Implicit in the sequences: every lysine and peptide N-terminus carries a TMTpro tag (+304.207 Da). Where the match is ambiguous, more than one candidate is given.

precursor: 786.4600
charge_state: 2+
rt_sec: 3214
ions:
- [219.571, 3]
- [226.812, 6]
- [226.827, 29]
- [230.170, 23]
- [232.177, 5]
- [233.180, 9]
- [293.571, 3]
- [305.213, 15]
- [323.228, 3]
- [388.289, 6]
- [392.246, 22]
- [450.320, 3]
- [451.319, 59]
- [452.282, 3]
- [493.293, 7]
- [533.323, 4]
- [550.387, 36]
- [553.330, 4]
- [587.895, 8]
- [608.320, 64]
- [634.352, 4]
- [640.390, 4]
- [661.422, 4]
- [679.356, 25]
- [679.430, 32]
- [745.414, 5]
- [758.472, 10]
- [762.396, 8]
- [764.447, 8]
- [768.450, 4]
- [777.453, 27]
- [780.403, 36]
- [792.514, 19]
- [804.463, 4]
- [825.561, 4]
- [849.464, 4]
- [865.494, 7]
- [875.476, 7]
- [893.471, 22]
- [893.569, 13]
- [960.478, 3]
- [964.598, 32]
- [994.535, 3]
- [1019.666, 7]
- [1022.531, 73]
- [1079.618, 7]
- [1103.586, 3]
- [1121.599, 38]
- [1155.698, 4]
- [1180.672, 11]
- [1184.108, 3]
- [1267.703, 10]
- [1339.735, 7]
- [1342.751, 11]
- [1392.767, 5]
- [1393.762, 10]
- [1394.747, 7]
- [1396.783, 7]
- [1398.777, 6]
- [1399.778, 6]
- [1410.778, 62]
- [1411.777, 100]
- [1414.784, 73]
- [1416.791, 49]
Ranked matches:
1) STDATLEVK (65%)
2) STDATIEVK (35%)
Neutral mass: 1570.905 Da
Peak labels (best match): 305.213 is cleaved tag, 392.246 is b1, 451.319 is y1, 493.293 is b2, 550.387 is y2, 608.320 is b3, 661.422 is y3-H2O, 679.356 is b4, 679.430 is y3, 762.396 is b5-H2O, 777.453 is prec-H2O²⁺, 780.403 is b5, 792.514 is y4, 875.476 is b6-H2O, 893.569 is y5, 964.598 is y6, 994.535 is a7, 1022.531 is b7, 1079.618 is y7, 1103.586 is b8-H2O, 1121.599 is b8, 1180.672 is y8

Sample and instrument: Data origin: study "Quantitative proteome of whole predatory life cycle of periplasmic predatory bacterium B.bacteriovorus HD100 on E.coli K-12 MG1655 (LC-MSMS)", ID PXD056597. This one is from Bdellovibrio bacteriovorus HD100. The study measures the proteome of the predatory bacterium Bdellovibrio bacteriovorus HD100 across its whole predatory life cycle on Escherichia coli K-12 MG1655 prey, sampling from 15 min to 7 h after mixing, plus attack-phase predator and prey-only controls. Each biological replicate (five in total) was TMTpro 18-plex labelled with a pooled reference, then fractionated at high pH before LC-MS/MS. Sample conditions: strain: HD100 and K-12 MG1655; material: cell pellet; genotype: wild type; medium: Ca/HEPES buffer. Peptides were produced with trypsin as the protease. Instrument used: Orbitrap Fusion Lumos.